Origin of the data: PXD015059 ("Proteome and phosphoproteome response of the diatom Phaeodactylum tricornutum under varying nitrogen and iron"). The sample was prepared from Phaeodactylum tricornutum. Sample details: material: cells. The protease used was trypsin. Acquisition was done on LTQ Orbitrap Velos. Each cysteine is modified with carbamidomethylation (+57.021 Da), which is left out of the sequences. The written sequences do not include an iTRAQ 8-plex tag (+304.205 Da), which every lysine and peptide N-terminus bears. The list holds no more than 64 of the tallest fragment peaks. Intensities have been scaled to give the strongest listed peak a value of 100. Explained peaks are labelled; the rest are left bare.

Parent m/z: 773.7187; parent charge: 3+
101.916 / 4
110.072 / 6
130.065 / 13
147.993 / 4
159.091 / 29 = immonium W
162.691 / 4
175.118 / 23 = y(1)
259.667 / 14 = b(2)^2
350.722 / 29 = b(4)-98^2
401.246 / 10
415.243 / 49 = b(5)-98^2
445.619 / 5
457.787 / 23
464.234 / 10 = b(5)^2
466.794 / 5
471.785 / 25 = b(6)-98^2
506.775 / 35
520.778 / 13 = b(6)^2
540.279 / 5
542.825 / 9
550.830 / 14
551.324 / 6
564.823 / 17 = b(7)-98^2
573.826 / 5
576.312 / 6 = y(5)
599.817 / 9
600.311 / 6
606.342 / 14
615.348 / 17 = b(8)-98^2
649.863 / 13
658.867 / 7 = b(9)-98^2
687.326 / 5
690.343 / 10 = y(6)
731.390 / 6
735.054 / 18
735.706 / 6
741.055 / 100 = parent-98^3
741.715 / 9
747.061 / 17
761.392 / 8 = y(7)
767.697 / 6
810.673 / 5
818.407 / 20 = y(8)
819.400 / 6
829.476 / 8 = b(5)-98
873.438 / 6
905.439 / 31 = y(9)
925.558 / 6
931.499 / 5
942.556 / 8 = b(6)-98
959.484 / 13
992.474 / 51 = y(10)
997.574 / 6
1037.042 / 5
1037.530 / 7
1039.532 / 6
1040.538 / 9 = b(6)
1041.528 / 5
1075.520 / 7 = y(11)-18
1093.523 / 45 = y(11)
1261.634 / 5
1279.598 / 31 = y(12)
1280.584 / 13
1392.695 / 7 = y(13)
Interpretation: GRLS(+79.97)EIWTSSGANSNSIR
Match probability: 0.99
Molecular formula: C87[13C]7H156N30[15N]O35P
Monoisotopic mass: 2318.1323 Da
Error: +0.9 ppm
Bonds covered: 11 of 17
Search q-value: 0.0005
Protein match: PH domain-containing protein (PHATRDRAFT_44591, B7FUL4)
Residues: 182-199
Protein's organism: Phaeodactylum tricornutum
Neutral mass: 2318.134 Da
Stretches of unproven order: G1-R2, L3-E5, S14-I17